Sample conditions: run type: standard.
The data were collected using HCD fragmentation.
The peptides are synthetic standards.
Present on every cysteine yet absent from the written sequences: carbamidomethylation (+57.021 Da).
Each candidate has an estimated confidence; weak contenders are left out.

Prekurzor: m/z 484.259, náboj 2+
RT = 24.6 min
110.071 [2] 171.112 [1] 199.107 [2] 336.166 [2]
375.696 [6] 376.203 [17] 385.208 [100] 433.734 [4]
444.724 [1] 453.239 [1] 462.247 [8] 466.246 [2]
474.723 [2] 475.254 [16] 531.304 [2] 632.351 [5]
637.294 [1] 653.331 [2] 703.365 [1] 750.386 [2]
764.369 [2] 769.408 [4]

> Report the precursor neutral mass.
966.503 Da, found by subtracting 1.00728 from the m/z and multiplying the difference by 2.

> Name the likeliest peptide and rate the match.
1) TPHTWLGR (0.98)

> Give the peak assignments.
{"110.071": "imm. H", "171.112": "a2", "199.107": "b2", "336.166": "b3", "376.203": "y6-18^2", "385.208": "y6^2", "433.734": "y7^2", "475.254": "p-18^2", "531.304": "y4", "632.351": "y5", "769.408": "y6"}

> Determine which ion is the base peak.
The peak at m/z 385.208 is the ion y6^2, which here means the last 6 residues (HTWLGR), charge 2+.

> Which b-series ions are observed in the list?
b2 and b3.